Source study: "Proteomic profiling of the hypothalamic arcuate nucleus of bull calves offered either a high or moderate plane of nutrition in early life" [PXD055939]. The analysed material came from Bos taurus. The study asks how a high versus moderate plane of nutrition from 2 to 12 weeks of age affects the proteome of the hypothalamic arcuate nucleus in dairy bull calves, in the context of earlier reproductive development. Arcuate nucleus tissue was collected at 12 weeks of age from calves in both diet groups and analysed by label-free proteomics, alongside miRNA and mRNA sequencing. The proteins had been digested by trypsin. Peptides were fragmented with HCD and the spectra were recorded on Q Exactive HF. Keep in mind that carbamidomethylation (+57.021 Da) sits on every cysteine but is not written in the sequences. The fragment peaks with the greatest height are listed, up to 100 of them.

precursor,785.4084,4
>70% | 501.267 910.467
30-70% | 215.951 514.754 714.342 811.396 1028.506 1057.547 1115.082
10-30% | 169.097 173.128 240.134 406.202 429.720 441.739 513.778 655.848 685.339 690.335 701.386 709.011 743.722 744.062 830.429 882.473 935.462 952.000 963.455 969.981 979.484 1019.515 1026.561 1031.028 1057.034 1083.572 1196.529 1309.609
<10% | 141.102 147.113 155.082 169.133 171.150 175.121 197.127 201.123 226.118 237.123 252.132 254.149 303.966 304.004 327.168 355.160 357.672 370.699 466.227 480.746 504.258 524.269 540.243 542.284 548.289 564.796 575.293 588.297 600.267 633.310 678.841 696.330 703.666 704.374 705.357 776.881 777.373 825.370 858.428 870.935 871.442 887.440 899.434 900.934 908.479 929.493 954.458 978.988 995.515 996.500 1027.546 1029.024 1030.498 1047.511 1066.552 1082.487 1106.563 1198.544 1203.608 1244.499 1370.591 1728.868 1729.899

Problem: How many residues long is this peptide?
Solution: Length: 31 residues.

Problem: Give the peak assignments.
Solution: 147.113: y1 +K, 501.267: y4 +PQE, 701.386: y6 +TV, 830.429: y7 +E, 929.493: y8 +V, 1026.561: y9 +P, 513.778: y9^2+, 1083.572: y10 +G, 542.284: y10^2+, 952.000: y19^2+, 995.515: y20^2+ +S, 1031.028: y21^2+ +A, 1066.552: y22^2+ +A, 1115.082: y23^2+ +P, 743.722: y23^3+, 714.342: b6, 357.672: b6^2+, 811.396: b7 +P, 406.202: b7^2+, 910.467: b8 +V, 504.258: b9^2+ +P, 575.293: b11^2+ +AA, 871.442: b17^2+, 935.462: b19^2+ +GA, 978.988: b20^2+ +S, 1028.506: b21^2+ +V, 1057.034: b22^2+ +G, 1057.547: y22-18^2+, 1106.563: y23-17^2+, 696.330: b6-18, 969.981: b20-18^2+, 1019.515: b21-18^2+, 171.150: a2, 882.473: a8, 141.102: internal-PA-28, 155.082: internal-GP, 169.097: internal-PA, 169.133: internal-PV-28, 173.128: internal-VT-28, 197.127: internal-PV, 201.123: internal-VT, 226.118: internal-PQ, 240.134: internal-PAA, 254.149: internal-VGP, 327.168: internal-PAAS, 355.160: internal-PQE, 744.062: y23^3+ iso1, 979.484: b20^2+ iso1

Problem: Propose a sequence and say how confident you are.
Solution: VVDREDPVPAASPVTHAGASVGPVETVPQEK, 99%

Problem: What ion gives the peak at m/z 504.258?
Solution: The ion at m/z 504.258 is b9^2+, corresponding to the first 9 residues (VVDREDPVP), charge 2+.